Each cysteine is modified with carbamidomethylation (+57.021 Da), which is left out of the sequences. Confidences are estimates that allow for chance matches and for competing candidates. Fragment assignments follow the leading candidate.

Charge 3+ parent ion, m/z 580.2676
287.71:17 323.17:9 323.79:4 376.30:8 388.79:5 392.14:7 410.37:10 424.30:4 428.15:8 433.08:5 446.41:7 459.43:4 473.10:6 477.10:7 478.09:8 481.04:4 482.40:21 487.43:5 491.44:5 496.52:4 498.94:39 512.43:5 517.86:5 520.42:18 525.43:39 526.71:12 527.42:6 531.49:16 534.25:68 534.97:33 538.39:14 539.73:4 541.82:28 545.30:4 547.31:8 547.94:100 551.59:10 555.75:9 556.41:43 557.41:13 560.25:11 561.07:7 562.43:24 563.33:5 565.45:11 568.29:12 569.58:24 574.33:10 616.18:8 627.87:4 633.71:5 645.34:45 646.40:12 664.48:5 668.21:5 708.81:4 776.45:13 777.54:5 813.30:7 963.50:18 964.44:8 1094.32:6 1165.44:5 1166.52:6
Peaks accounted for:
534.25: b10-H3PO4(2+)
645.34: y7
556.41: y6-H2O
498.94: b9-H3PO4(2+)
562.43: y11(2+)
482.40: b8(2+)
963.50: b8
287.71: y6(2+)
557.41: y6-H2O isotope
776.45: y8
646.40: y7 isotope
574.33: y6
323.17: y7(2+)
376.30: y4
616.18: b5
964.44: b8 isotope
1094.32: b9
388.79: y8(2+)
777.54: y8 isotope
1165.44: b10
633.71: b12-H3PO4(2+)
Leading candidate: S[Phospho]PTHIPSYMAPTASAK
Confidence: 0.80
Other candidates: SPT[Phospho]HIPSYMAPTASAK, probability 0.10
Positional isomers that this scan does not fully resolve.
Observed mass: 1737.781 Da

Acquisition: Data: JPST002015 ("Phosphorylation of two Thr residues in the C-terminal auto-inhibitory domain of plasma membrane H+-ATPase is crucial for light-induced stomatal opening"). Sampled organism(s): Arabidopsis thaliana. The sample: material: guard cell protoplasts; extract: phosphopeptides (HAMMOC enrichment). Proteolysis: trypsin. The experiment used LTQ Orbitrap as its mass spectrometer. Expect fragment mass errors of up to 0.5 m/z.